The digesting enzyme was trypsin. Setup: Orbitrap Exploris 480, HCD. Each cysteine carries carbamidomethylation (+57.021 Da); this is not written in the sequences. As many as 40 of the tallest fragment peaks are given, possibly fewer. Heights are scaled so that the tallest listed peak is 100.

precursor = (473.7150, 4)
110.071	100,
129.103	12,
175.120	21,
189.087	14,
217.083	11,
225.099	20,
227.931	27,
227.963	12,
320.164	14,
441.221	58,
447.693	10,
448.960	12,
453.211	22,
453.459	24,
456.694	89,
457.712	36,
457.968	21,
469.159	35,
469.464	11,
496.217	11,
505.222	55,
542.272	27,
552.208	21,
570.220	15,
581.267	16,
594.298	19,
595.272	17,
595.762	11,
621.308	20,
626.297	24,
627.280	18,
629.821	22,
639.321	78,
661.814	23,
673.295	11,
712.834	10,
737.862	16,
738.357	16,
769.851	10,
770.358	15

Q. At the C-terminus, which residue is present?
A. Arginine (R)

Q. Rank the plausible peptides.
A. HSEDTADRPPM[Oxidation]PTHER [confident]

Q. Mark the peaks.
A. immonium H = 110.071, b8++ = 456.694, y5 = 639.321, y3 = 441.221, b9++ = 505.222, precursor-CH4SO++++ = 457.712, b4 = 469.159, y4 = 542.272, y10++ = 626.297, y11++ = 661.814, y11-CH4SO++ = 629.821, b5-H2O = 552.208, y1 = 175.120, y5-H2O = 621.308, b2 = 225.099, y10-CH4SO++ = 594.298, y13++ 13C = 770.358, b5 = 570.220, y5++ = 320.164, internal-SE-CO = 189.087, precursor-NH3++++ = 469.464, b9-H2O++ = 496.217, internal-SE = 217.083, b8-H2O++ = 447.693, y13++ = 769.851

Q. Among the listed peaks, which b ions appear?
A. b2, b4, b5, b8 and b9.

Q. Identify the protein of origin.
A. Cytochrome P450 (LOC101722406, A0AAX6P7K3, Heterocephalus glaber), residues 97 to 112.

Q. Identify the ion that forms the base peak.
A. The ion immonium H accounts for m/z 110.071: the immonium ion of histidine.